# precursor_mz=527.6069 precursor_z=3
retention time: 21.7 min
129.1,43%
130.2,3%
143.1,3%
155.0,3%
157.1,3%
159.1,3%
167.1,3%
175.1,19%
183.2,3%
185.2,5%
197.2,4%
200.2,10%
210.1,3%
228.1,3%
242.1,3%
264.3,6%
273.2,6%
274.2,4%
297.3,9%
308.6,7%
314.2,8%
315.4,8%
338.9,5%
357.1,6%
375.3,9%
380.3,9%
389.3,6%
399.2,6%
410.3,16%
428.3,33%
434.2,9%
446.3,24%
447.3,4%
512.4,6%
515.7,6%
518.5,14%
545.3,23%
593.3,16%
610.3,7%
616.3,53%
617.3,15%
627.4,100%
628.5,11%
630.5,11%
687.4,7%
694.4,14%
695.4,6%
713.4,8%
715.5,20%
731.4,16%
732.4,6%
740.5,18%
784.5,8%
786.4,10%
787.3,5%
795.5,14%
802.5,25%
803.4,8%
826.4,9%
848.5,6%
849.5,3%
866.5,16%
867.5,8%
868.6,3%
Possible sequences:
1. KGSGSQAVATTM(ox)ATVR: 0.99
Modified residues: oxidation on M12
Elemental formula: C63H113N21O24S
Monoisotopic mass: 1579.7988 Da
Error: +0.0 ppm
Protein match: Pyruvate dehydrogenase E1 component (aceE, A0R0B0)
Residues: 519-534
Measured neutral mass: 1579.799 Da
Order taken from the database: K1-S3, G4-Q6, T14-V15
Ion assignments:
175.1 → y1
375.3 → y3
446.3 → y4
593.3 → y5
297.3 → y5++
694.4 → y6
795.5 → y7
866.5 → y8
434.2 → y8++
273.2 → b3
545.3 → b6
616.3 → b7
308.6 → b7++
715.5 → b8
786.4 → b9
157.1 → y1-H2O
428.3 → y4-H2O
399.2 → b5-H2O
447.3 → y4 isotope
617.3 → b7 isotope
695.4 → y6 isotope
787.3 → b9 isotope
867.5 → y8 isotope

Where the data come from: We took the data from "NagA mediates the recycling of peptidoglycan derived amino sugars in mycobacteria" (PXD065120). The sample was sourced from Mycolicibacterium smegmatis. Whole-cell proteomics of Mycobacterium smegmatis wild type and a nagA deletion mutant grown in 7H9 medium to mid-exponential phase. The study asks how loss of the GlcNAc-6-P deacetylase NagA changes cell wall related protein abundance. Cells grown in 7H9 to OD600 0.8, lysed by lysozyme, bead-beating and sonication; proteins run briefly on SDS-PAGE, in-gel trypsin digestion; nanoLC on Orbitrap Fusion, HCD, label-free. Sample details: material: whole cells; medium: Middlebrook 7H9; time: mid-exponential phase (OD600 0.8); genotype: wild type. Proteins were digested with trypsin. Acquisition was done on Orbitrap Fusion. Fragment masses are of low resolution, good to about 0.5 m/z.